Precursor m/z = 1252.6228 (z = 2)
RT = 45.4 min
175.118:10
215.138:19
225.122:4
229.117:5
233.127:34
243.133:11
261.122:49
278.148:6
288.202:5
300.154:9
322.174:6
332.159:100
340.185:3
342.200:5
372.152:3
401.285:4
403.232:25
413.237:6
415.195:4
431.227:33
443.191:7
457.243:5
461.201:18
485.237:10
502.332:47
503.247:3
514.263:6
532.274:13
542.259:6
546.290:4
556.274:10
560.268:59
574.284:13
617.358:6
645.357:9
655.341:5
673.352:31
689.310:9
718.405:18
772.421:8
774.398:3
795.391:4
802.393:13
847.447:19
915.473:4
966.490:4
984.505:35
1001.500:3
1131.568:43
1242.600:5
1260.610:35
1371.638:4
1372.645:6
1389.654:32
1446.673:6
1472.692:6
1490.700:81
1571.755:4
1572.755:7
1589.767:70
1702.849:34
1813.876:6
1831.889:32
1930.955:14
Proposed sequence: EIPYAVEIVTEEFHETDTIIR [0.99]
Modifications: none
Formula: C113H174N26O38
Backbone bonds with an ion: 19 of 20
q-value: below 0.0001
Taxon: Flavobacterium johnsoniae
Order taken from the database: E1-I2
Marked peaks: 175.12 = y1, 215.14 = a2, 225.12 = b2-H2O, 229.12 = int. VE, 233.13 = int. PY-CO, 243.13 = b2, 261.12 = int. PY, 288.20 = y2, 300.15 = int. AVE, 322.17 = b3-H2O, 332.16 = int. PYA, 340.19 = b3, 342.20 = int. VEI, 401.29 = y3, 413.24 = int. AVEI, 431.23 = int. PYAV, 485.24 = b4-H2O, 502.33 = y4, 503.25 = b4, 546.29 = a5, 556.27 = b5-H2O, 560.27 = int. PYAVE, 574.28 = b5, 617.36 = y5, 645.36 = a6, 655.34 = b6-H2O, 673.35 = b6, 718.41 = y6, 774.40 = a7, 795.39 = y13²⁺, 802.39 = b7, 847.45 = y7, 915.47 = b8, 966.49 = y8-H2O, 984.51 = y8, 1001.50 = y17²⁺, 1131.57 = y9, 1242.60 = y10-H2O, 1260.61 = y10, 1371.64 = y11-H2O, 1372.65 = y11-H2O iso1, 1389.65 = y11, 1472.69 = y12-H2O, 1490.70 = y12, 1571.76 = y13-H2O, 1572.76 = y13-NH3, 1589.77 = y13, 1702.85 = y14, 1813.88 = y15-H2O, 1831.89 = y15, 1930.96 = y16

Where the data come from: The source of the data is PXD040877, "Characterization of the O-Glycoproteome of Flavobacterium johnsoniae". The origin of the sample is Flavobacterium johnsoniae UW101. The protein sample was treated with trypsin for digestion. MS/MS acquired on Orbitrap Fusion Lumos.